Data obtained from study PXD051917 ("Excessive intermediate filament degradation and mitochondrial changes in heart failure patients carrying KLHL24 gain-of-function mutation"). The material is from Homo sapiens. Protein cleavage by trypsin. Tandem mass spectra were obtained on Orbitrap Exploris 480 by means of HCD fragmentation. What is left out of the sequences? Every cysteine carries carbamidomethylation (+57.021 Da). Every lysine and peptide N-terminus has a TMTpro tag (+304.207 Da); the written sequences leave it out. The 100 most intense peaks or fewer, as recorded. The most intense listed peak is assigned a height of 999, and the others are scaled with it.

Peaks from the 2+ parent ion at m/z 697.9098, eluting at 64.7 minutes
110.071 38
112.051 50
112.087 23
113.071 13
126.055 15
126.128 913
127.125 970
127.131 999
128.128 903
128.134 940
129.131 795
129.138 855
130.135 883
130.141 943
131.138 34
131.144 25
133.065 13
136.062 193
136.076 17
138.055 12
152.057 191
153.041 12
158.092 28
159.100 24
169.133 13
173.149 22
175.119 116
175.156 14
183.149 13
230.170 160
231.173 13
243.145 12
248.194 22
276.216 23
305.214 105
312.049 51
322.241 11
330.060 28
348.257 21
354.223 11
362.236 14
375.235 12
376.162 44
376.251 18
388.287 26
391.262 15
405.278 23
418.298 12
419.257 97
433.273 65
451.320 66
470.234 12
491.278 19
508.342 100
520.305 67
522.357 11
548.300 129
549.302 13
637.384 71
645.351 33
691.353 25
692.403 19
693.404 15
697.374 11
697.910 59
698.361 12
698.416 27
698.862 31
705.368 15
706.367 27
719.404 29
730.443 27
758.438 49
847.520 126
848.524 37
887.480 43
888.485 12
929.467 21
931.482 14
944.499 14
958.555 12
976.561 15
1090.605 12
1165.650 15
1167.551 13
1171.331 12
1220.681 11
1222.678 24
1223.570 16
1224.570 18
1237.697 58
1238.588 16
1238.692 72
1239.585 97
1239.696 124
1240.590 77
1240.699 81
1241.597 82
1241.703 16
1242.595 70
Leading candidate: NEPIEGK
Confidence: 99%
Formula: C49[13C]14H105N11[15N]4O19; Theoretical neutral mass: 1393.8062 Da; Backbone bonds with an ion: 6 of 6; From protein: Intraflagellar transport protein 81 homolog (IFT81, Q8WYA0); Precursor neutral mass: 1393.805 Da; Order not shown by the fragments: none
Annotated peaks:
reporter	126.13
reporter	127.13
reporter	127.13
reporter	128.13
reporter	128.13
reporter	129.13
reporter	129.14
reporter	130.14
reporter	130.14
reporter	131.14
reporter	131.14
intact tag	305.21
a1	391.26
b1	419.26
y1	451.32
y2	508.34
a2	520.31
b2	548.30
b2 isotope	549.30
y3	637.38
b3	645.35
p^2	697.91
p^2 isotope	698.42
a4	730.44
b4	758.44
y5	847.52
y5 isotope	848.52
b5	887.48
b5 isotope	888.49
b6	944.50
y6-H2O	958.56
y6	976.56